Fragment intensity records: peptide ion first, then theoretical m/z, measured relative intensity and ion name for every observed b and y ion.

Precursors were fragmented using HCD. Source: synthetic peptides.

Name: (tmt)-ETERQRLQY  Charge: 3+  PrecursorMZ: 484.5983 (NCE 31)
182.081=83.36 "y1"
359.213=50.00 "b1"
373.206=66.67 "b4(2+)"
432.246=100.00 "y6(2+)"
437.235=16.67 "b5(2+)"
460.260=50.00 "b2"
515.286=16.67 "b6(2+)"
547.291=83.36 "y8(2+)"
571.828=100.00 "b7(2+)"
579.325=16.67 "y4"
589.303=83.36 "b3"
707.383=58.35 "y5"

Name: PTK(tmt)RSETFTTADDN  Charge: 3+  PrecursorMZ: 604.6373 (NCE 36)
133.061=100.00 "y1"
248.088=24.00 "y2"
363.115=10.00 "y3"
464.774=14.00 "b6(2+)"
515.298=37.01 "b7(2+)"
588.832=41.99 "b8(2+)"
639.356=60.99 "b9(2+)"
689.880=56.01 "b10(2+)"
725.399=34.01 "b11(2+)"
782.912=85.99 "b12(2+)"
840.426=66.99 "b13(2+)"

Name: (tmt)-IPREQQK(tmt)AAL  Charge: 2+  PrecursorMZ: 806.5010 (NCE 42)
343.254=100.00 "b1"
596.408=11.00 "b3"
631.434=15.00 "y4"
635.377=35.01 "y9(2+)"
669.917=36.01 "b7(2+)"
705.435=37.01 "b8(2+)"
725.451=9.00 "b4"
740.954=18.01 "b9(2+)"
759.493=8.00 "y5"
853.509=7.00 "b5"
887.551=9.00 "y6"
981.568=12.00 "b6"
1016.594=9.00 "y7"
1269.748=36.01 "y9"

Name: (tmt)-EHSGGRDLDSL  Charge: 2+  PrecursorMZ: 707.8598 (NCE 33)
219.134=2.00 "y2"
359.213=14.00 "b1"
427.228=5.00 "b6(2+)"
484.741=20.00 "b7(2+)"
496.272=7.00 "b2"
528.757=3.00 "y10(2+)"
541.283=3.00 "b8(2+)"
583.304=3.00 "b3"
598.797=100.00 "b9(2+)"
642.312=9.00 "b10(2+)"
832.416=3.00 "y8"
919.448=7.00 "y9"
1056.507=12.00 "y10"

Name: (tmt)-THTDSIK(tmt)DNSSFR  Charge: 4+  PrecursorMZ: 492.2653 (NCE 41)
175.119=100.00 "y1"
234.642=54.98 "b2(2+)"
285.166=28.00 "b3(2+)"
322.187=15.00 "y2"
331.218=79.00 "b1"
342.679=62.99 "b4(2+)"
386.195=21.00 "b5(2+)"
409.219=20.00 "y3"
468.277=74.02 "b2"
496.251=30.00 "y4"
541.793=60.99 "y7(2+)"
569.324=6.00 "b3"
598.335=20.00 "y8(2+)"
610.294=79.00 "y5"
641.851=54.98 "y9(2+)"
684.351=23.00 "b4"
699.365=37.99 "y10(2+)"
725.321=45.00 "y6"
771.383=11.00 "b5"

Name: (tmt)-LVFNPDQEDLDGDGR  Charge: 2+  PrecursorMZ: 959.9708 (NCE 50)
175.119=22.00 "y1"
232.140=100.00 "y2"
343.254=79.00 "b1"
347.167=2.00 "y3"
404.189=21.00 "y4"
442.323=29.00 "b2"
519.216=2.00 "y5"
589.391=8.00 "b3"
632.300=4.00 "y6"
703.434=6.00 "b4"

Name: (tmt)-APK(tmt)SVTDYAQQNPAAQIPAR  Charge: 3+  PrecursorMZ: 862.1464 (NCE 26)
175.119=6.00 "y1"
301.207=18.99 "b1"
343.209=50.00 "y3"
412.243=10.00 "y8(2+)"
421.779=3.00 "b4(2+)"
456.293=11.00 "y4"
469.264=5.00 "y9(2+)"
471.313=9.00 "b5(2+)"
521.837=9.00 "b6(2+)"
533.294=4.00 "y10(2+)"
579.350=100.00 "b7(2+)"
584.352=8.00 "y5"
632.841=3.00 "y12(2+)"
655.389=12.00 "y6"
660.882=26.00 "b8(2+)"
696.400=43.99 "b9(2+)"
726.426=6.00 "y7"
760.430=50.98 "b10(2+)"
823.478=68.99 "y8"
824.459=91.02 "b11(2+)"
881.480=91.99 "b12(2+)"
937.521=28.00 "y9"
965.525=8.00 "b14(2+)"
1001.044=6.00 "b15(2+)"
1065.073=12.00 "b16(2+)"
1065.580=27.00 "y10"
1121.615=18.01 "b17(2+)"
1142.616=12.00 "y19(2+)"
1193.639=9.00 "y11"
1264.676=4.00 "y12"
1427.739=6.00 "y13"